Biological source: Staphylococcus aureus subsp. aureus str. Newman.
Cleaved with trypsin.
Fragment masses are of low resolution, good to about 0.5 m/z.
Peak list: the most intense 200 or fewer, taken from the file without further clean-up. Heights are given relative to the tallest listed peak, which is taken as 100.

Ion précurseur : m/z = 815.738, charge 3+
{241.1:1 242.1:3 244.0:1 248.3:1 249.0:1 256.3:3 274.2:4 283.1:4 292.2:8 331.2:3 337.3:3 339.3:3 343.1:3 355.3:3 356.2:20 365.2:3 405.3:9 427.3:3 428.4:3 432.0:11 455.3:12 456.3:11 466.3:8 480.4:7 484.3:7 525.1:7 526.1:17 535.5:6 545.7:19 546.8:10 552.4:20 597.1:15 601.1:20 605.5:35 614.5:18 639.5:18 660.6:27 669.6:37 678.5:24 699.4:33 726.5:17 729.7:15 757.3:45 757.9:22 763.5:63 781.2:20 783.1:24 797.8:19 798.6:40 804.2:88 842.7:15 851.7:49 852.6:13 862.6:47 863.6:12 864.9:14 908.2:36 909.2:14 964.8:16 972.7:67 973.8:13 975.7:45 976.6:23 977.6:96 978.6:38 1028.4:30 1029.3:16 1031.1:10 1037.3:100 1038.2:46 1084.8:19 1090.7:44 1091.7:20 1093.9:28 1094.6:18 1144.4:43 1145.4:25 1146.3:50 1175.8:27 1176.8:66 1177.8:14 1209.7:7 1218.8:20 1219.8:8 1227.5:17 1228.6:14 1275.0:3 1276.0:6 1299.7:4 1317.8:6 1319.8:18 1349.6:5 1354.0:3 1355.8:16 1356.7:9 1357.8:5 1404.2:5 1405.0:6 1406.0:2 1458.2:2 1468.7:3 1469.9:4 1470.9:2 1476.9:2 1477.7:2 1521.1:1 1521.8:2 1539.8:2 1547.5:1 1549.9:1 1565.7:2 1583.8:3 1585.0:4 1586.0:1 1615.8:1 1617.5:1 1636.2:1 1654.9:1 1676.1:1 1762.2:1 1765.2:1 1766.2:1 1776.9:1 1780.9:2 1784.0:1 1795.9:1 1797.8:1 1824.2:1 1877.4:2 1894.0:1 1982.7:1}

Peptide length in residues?
It contains 20 residues.

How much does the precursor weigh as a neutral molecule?
It is 2444.192 Da, since (m/z − 1.00728) × 3 gives that value.

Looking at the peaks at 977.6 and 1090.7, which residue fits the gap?
The gap amounts to 113.1; the matching residue is leucine or isoleucine (L/I) at residue mass 113.1.

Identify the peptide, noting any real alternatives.
#1 GTTLEEIHNMTQIDYFFLHK(+8)	0.99

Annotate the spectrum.
242.1,b3-H2O
274.2,y2-H2O
292.2,y2
355.3,b4-H2O
405.3,y3
432.0,y6²⁺
535.5,y4-NH3
552.4,y4
605.5,b11-H2O²⁺
614.5,b11²⁺
660.6,y10²⁺
669.6,b12-H2O²⁺
678.5,b12²⁺
699.4,y5
729.7,y17³⁺
763.5,y18³⁺
783.1,y12²⁺
842.7,y13-H2O²⁺
851.7,y13²⁺
862.6,y6
863.6,y6 iso1
864.9,b15-H2O²⁺
908.2,y14²⁺
972.7,y15²⁺
977.6,y7
978.6,y7 iso1
1037.3,y16²⁺
1084.8,y17-H2O²⁺
1090.7,y8
1091.7,y8 iso1
1093.9,y17²⁺
1144.4,y18²⁺
1146.3,b19²⁺
1209.7,b11-H2O
1218.8,y9
1219.8,y9 iso1
1227.5,b11
1228.6,b11 iso1
1319.8,y10
1355.8,b12
1356.7,b12 iso1
1468.7,b13
1469.9,b13 iso1
1565.7,b14-H2O
1583.8,b14
1894.0,b16

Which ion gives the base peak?
m/z 1037.3 corresponds to y16²⁺, i.e. the last 16 residues (EEIHNMTQIDYFFLHK), charge 2+.

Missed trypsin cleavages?
There are none.

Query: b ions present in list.
b11, b12, b13, b14, b16 and b19.

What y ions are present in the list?
y2, y3, y4, y5, y6, y7, y8, y9, y10, y12, y13, y14, y15, y16, y17 and y18.